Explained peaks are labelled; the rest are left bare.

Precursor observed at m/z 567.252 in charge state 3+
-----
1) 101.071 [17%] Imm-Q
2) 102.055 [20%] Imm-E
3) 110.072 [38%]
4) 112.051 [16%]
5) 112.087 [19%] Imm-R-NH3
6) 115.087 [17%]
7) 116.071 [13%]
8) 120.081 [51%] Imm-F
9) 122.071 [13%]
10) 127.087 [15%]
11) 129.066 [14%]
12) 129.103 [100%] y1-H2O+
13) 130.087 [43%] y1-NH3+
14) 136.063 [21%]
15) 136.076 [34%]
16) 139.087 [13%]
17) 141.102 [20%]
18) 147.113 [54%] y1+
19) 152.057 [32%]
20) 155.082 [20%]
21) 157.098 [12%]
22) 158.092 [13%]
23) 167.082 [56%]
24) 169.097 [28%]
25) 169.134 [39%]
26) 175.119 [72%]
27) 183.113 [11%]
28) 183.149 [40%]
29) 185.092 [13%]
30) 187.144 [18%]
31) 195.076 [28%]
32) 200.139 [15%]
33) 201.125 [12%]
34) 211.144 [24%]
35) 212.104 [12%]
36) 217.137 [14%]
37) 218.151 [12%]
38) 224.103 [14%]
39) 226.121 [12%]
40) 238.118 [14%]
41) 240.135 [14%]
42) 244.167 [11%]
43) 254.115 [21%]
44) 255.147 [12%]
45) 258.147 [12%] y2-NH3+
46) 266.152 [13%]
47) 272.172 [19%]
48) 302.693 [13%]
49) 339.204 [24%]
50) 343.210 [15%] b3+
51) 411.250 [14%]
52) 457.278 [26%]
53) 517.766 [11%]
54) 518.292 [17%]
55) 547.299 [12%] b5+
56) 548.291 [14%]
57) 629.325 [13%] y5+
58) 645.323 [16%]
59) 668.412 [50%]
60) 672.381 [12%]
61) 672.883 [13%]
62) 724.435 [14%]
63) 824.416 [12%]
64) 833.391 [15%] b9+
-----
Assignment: RSVFGGGGDAS(ph)PEQQK 90%
Modified residues: phosphorylation on S11; Intensity explained: 26%; Bond coverage: 5 of 15; Protein: Phosducin (NCU00441, Q7RXR8); Protein positions: 119-134; Species: Neurospora crassa; Observed mass: 1698.734 Da; Order not shown by the fragments: R1-V3, F4-G5, G6-D9, A10-S11, P12-Q15

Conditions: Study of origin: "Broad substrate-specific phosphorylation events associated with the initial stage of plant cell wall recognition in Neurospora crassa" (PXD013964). The sample was prepared from Neurospora crassa. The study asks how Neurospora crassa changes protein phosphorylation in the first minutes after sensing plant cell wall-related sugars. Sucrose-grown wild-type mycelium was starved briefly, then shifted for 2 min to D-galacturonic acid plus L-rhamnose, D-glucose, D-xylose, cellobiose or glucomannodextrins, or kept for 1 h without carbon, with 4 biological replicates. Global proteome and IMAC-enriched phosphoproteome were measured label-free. Digestion enzyme: trypsin. Recorded on Q Exactive.